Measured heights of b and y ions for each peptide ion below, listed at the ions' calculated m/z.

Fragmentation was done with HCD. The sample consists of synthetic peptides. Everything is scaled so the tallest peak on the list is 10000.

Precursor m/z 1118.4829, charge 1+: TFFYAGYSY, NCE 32
182.081|600 y1
249.123|10000 b2
269.113|2600 y2
396.192|7202 b3
432.177|500 y3
559.255|800 b4
560.235|300 y5
630.292|500 b5
687.314|800 b6

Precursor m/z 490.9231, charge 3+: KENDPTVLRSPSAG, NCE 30
147.076|4639 y2
234.108|206 y3
258.145|309 b2
292.637|412 b5(2+)
331.161|619 y4
343.161|721 b6(2+)
344.193|206 y7(2+)
372.188|412 b3
393.727|412 y8(2+)
418.193|619 y5
487.215|7422 b4
492.777|103 y10(2+)
527.288|1340 b9(2+)
570.804|1443 b10(2+)
574.294|2783 y6
584.267|619 b5
619.330|412 b11(2+)
662.846|10000 b12(2+)
685.315|3506 b6
687.378|8042 y7
698.365|2474 b13(2+)
784.384|1237 b7
786.447|3196 y8
887.495|309 y9

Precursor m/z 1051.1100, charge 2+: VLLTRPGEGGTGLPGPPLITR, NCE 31
175.119|5000 y1
583.393|10000 b5
850.515|10000 y8
866.509|5000 b8
1235.711|5000 y13
1251.706|10000 b13
1518.828|10000 y16